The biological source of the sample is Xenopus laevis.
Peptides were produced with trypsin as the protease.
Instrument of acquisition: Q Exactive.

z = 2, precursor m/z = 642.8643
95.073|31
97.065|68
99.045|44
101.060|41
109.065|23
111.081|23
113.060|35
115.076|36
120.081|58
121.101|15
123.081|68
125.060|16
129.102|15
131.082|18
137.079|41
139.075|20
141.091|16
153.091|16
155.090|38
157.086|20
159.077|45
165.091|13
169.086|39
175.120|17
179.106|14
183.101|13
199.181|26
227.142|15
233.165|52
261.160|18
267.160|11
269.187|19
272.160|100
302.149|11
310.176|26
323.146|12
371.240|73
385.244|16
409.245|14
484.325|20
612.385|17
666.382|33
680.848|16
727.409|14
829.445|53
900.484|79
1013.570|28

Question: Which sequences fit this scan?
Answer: SALLAYGSLVYK
Posterior probability: 99%

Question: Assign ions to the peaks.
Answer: y2 = 310.18 | y3 = 409.25 | y6 = 666.38 | y7 = 829.45 | y8 = 900.48 | y9 = 1013.57 | b2 = 159.08 | b3 = 272.16 | b4 = 385.24 | y1-H2O = 129.10 | a2 = 131.08

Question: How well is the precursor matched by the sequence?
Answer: The theoretical value, m/z 642.8635, yields a relative error of +1.2 ppm.

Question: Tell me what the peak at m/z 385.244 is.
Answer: For m/z 385.244, the assignment is b4: the first 4 residues (SALL), charge 1+.

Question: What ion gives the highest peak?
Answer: The identity of the m/z 272.160 peak is b3: the first 3 residues (SAL), charge 1+.

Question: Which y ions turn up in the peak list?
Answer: y2, y3, y6, y7, y8 and y9.